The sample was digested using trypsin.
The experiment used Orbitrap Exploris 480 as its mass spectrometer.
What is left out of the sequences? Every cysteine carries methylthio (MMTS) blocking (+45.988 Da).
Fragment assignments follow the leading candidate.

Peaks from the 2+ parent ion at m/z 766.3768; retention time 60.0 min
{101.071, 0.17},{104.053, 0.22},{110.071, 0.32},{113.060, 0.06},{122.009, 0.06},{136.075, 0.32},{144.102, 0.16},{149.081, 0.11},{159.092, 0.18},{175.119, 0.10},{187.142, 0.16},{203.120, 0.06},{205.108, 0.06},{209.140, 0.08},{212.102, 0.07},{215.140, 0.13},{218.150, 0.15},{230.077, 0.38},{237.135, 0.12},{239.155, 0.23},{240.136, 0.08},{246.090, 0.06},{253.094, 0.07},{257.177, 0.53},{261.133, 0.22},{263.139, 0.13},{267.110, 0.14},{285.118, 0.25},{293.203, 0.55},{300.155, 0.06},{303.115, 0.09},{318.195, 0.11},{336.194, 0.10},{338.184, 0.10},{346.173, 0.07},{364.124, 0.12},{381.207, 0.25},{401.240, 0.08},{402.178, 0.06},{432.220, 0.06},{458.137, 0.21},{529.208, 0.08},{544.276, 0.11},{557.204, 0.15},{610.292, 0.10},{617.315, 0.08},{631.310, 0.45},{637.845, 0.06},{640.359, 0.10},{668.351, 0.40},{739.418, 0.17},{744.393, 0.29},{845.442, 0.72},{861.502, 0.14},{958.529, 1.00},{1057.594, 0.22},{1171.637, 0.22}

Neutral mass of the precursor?
1530.739 Da; that is (m/z − 1.00728) times 2.

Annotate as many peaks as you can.
104.053 immonium M, 136.075 immonium Y, 215.140 internal LT, 218.150 y_2, 230.077 b_3, 246.090 internal MN, 303.115 internal GMN, 402.178 internal GMNV, 458.137 b_5-NH3, 544.276 y_4, 557.204 b_6-NH3, 631.310 y_5, 744.393 y_6, 845.442 y_7, 958.529 y_8, 1057.594 y_9, 1171.637 y_10

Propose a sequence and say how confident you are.
* GDGMNVLTISYYAK (prob. 0.99)

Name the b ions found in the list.
b3.